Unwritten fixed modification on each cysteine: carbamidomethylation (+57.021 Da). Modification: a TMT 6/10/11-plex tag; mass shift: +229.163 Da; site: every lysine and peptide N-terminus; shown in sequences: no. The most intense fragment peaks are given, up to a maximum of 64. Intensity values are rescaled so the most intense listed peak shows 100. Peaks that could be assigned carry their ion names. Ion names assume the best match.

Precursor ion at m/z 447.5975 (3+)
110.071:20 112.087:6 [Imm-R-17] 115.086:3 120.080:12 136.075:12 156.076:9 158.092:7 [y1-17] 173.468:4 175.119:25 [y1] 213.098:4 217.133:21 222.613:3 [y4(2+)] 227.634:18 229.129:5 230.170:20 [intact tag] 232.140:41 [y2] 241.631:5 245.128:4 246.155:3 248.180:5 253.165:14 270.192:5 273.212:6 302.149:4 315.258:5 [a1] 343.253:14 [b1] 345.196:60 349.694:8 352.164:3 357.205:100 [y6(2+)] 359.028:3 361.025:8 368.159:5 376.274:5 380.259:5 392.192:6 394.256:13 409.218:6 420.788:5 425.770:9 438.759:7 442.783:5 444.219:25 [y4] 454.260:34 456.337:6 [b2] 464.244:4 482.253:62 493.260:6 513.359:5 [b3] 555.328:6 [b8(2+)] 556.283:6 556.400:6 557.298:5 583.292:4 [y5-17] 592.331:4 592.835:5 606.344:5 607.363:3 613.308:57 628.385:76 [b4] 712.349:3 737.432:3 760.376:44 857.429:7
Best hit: LIGDIRPDGR, firm
Modified residues: only the fixed ones
Chemical formula: C55[13C]4H102N17[15N]O17
Error: -5.1 ppm
Share of listed intensity explained: 38%
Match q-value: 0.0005
Organism: Chaetomium thermophilum
Observed mass: 1339.771 Da
Stretches of unproven order: I5-R6, P7-D8

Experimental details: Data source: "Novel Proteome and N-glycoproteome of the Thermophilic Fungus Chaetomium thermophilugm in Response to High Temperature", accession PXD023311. The sample originates from Thermochaetoides thermophila. Sample details: strain: CGMCC 3.17990; material: mycelium; medium: CCM medium; time: 3 days growth; temperature: 30, 50 and 55 °C mixed in one TMT set; fraction: 11. Proteins were subjected to digestion with trypsin. Peptides were fragmented with HCD and the spectra were recorded on Q Exactive Plus.